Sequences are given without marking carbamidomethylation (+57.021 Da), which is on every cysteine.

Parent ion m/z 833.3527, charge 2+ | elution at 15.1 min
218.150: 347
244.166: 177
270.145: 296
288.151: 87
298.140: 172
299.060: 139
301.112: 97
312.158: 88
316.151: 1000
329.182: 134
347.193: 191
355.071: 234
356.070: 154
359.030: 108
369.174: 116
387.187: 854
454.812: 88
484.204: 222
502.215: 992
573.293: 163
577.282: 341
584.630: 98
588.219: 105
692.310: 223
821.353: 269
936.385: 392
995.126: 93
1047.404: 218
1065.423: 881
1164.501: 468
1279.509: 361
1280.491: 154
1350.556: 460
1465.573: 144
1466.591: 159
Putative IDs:
  K[Lactyl]DADVEDEDTEEAK 90%
PTMs: lactylation on K1; Molecular formula: C66H104N16O34; Monoisotopic mass: 1664.6901 Da; Error: +0.5 ppm; Matched intensity: 78%; Bond coverage: 11 of 13; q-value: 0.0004; Protein match: RNA helicase aquarius (AQR, O60306); Protein positions: 762-775; Precursor neutral mass: 1664.691 Da
Interpreted peaks: y2 (218.15), y3 (347.19), y5 (577.28), y6 (692.31), y7 (821.35), y8 (936.39), y9 (1065.42), y10 (1164.50), y11 (1279.51), y12 (1350.56), y13 (1465.57), b2 (316.15), b3 (387.19), b4 (502.22), y3-H2O (329.18), y9-H2O (1047.40), b2-H2O (298.14), b3-H2O (369.17), b4-H2O (484.20)

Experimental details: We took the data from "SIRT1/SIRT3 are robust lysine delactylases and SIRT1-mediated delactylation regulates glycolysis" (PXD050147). Sample source (organism): Homo sapiens. The proteins were cleaved with trypsin. Acquisition details: instrument Q Exactive HF, fragmentation HCD.